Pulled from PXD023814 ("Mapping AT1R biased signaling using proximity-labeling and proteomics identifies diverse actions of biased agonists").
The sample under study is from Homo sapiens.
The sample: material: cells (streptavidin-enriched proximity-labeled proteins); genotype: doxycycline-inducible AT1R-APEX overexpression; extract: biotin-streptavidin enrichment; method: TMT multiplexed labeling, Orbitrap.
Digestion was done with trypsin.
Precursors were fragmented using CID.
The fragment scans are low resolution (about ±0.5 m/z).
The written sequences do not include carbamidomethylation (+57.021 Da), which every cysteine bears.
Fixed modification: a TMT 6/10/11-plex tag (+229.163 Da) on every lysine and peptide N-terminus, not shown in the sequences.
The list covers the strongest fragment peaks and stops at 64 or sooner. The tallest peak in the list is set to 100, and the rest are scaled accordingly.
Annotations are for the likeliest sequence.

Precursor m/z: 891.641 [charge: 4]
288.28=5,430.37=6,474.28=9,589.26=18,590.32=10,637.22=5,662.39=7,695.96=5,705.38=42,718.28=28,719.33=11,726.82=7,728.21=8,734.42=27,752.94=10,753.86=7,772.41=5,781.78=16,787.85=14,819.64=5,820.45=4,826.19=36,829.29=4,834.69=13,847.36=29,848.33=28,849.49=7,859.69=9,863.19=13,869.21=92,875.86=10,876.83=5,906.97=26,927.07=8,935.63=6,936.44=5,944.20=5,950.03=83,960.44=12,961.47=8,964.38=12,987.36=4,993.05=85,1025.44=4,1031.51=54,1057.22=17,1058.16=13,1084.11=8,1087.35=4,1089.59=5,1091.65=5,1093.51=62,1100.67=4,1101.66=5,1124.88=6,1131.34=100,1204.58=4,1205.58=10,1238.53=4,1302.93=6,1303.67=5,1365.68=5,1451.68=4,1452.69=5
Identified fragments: 288.28 is y2+ +IR; 474.28 is y3+ +W; 589.26 is y4+ +D; 718.28 is y5+ +E; 847.36 is y6+ +E; 960.44 is y7+ +L; 1089.59 is y8+ +E; 1204.58 is y9+ +D; 1451.68 is y11+ +SC; 430.37 is b5++; 752.94 is b10++; 834.69 is b11++ +Y; 935.63 is b13++ +TT; 964.38 is b14++ +G; 1057.22 is b16++ +GE; 705.38 is b16+++; 1100.67 is b17++ +S; 829.29 is y6-H2O+; 719.33 is y5+ M+1; 961.47 is y7+ M+1
Call: RTEQDHYETDYTTGGESCDELEEDWIR
Chance of being right: 0.99
PTMs: only the fixed ones; Molecular formula: C146[13C]4H220N39[15N]O59S; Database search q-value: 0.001; Precursor neutral mass: 3562.535 Da; Stretches of unproven order: R1-D5, H6-D10, G15-E16, I26-R27